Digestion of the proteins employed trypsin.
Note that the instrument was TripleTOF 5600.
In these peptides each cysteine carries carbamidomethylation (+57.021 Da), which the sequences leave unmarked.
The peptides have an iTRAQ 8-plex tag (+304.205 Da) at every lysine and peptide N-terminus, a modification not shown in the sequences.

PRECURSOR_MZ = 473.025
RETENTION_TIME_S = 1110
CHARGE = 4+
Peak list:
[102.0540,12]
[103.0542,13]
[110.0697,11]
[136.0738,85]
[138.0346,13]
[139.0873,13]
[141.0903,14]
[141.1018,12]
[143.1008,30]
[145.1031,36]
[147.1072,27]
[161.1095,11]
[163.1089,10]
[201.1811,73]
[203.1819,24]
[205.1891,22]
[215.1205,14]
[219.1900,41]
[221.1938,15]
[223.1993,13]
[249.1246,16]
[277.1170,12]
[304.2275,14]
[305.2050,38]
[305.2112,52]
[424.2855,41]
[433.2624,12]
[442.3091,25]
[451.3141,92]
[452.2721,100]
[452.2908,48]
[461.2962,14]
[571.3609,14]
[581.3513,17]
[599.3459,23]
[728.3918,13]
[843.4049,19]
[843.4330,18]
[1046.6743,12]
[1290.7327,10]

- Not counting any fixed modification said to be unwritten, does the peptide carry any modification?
  No modification to report.

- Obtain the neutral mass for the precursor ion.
  1888.071 Da, where the mass equals 4 times (m/z − 1.00728).

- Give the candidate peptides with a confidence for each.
  1) FFEDYKK	high, 99%

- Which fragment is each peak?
  451.31,y1
442.31,y2++
1046.67,y3
581.35,y4++
1290.73,y5
452.27,b1
599.35,b2
728.39,b3
843.40,b4
424.29,a1
571.36,a2
277.12,int FE
102.05,imm. E
136.07,imm. Y
305.21,whole tag

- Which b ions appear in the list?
  b1, b2, b3 and b4.